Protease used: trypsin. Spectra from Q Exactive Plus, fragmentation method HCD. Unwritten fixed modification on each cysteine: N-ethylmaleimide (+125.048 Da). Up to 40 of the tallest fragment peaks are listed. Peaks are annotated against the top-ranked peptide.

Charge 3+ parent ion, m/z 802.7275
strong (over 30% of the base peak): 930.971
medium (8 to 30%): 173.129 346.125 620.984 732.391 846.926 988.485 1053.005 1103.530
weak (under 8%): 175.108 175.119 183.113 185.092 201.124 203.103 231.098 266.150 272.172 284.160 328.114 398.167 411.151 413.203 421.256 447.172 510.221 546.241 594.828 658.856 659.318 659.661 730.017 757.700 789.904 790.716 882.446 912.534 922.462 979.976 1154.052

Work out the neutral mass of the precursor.
2405.161 Da, which is the difference m/z − 1.00728 multiplied by 3.

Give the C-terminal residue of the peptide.
The residue is arginine (R).

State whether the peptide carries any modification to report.
Nope.

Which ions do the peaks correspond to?
a2 at 173.129; int. TT-CO at 175.108; y1 at 175.119; b2-H2O at 183.113; int. TT-H2O at 185.092; b2 at 201.124; int. TT at 203.103; int. TE at 231.098; b3-H2O at 284.160; int. TED-H2O at 328.114; int. TED at 346.125; int. DPAN at 398.167; b4-H2O at 413.203; y3 at 421.256; int. TTED at 447.172; b5 at 546.241; y10 2+ at 594.828; y11 2+ at 658.856; y12 2+ at 732.391; y13 2+ at 789.904; y14 2+ at 846.926; y15 2+ at 882.446; y16-NH3 2+ at 922.462; y16 2+ at 930.971; y17-NH3 2+ at 979.976; y17 2+ at 988.485; y18 2+ at 1053.005; y19 2+ at 1103.530; y20 2+ at 1154.052

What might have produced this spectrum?
VTTEDPANDFQPNTGRLEVFR
Conf.: secure, 99%

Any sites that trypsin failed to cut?
1, located after R16.

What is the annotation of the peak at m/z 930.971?
That peak, m/z 930.971, is y16 2+: the last 16 residues (PANDFQPNTGRLEVFR), charge 2+.

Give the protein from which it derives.
Pyruvate carboxylase (Pcb, Q0E9E2), residues 380 to 400.